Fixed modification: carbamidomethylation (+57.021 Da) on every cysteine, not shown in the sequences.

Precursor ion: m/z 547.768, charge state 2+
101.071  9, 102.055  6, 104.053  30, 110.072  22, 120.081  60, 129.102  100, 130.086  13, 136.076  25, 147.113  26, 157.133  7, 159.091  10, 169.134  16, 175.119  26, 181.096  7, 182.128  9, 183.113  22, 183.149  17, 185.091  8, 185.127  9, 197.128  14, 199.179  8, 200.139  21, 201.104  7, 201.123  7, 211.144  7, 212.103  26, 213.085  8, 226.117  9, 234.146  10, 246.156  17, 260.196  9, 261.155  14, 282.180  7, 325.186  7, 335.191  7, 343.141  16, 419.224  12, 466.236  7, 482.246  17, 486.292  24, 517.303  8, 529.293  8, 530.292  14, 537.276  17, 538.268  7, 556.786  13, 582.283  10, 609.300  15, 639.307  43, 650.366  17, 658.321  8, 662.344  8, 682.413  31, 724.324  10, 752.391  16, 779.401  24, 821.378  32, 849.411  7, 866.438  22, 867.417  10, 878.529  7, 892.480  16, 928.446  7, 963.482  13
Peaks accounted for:
Imm-M: 104.053
y(1)-H2O: 129.102
y(1)-NH3: 130.086
Imm-Y: 136.076
y(1): 147.113
a(2): 201.104
y(2): 261.155
int. PNI: 325.186
b(3): 343.141
y(4): 419.224
y(9)++: 482.246
y(5): 582.283
y(6): 639.307
y(7): 752.391
y(8)-NH3: 849.411
y(8): 866.438
y(9): 963.482
Sequence: MPNIGYGTNK
Assignment confidence: 99%
Not ruled out: none close
Formula: C47H75N13O15S | Monoisotopic mass: 1093.5226 Da | Intensity explained: 36% | Cleavages seen: 8 of 9 | Source protein: 60S ribosomal protein L32 (DPMN_000925, A0A9D4MJ77) | Protein positions: 55-64 | Measured neutral mass: 1093.521 Da | Residues the ladder does not order: G7-T8

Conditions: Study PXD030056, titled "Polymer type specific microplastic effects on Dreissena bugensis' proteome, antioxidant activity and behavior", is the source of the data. Derived from Dreissena rostriformis bugensis. Recorded for this sample: material: digestive gland. Proteolytic enzyme: trypsin. Acquired on Q Exactive HF-X.